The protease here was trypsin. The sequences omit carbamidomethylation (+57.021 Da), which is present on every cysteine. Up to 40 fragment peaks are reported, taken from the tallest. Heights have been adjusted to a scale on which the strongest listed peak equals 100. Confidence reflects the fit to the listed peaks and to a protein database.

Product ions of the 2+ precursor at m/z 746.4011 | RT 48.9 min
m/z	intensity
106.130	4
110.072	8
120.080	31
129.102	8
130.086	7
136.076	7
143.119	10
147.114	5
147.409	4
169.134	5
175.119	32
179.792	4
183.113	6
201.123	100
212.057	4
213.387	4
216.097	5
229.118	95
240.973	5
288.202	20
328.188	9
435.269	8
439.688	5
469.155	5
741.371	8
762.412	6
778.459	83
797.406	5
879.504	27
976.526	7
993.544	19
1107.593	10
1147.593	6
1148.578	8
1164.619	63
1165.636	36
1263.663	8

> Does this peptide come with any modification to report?
Modifications to report: none.

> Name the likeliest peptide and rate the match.
1. DLVGNNTPVFFIR | very strong

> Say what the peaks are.
Imm-F 120.08, y1 175.12, a2 201.12, int. NT 216.10, b2 229.12, y2 288.20, b3 328.19, y3 435.27, y6 778.46, y7 879.50, y8-NH3 976.53, y8 993.54, y9 1107.59, y10-NH3 1147.59, y10-NH3+i 1148.58, y10 1164.62, y10+i 1165.64, y11 1263.66

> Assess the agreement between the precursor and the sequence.
The theoretical m/z is 746.4014, which gives an error of -0.3 ppm.

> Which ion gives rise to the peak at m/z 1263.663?
Ion: y11. m/z: 1263.663. Corresponds to the last 11 residues (VGNNTPVFFIR), charge 1+.

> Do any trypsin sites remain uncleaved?
It has none.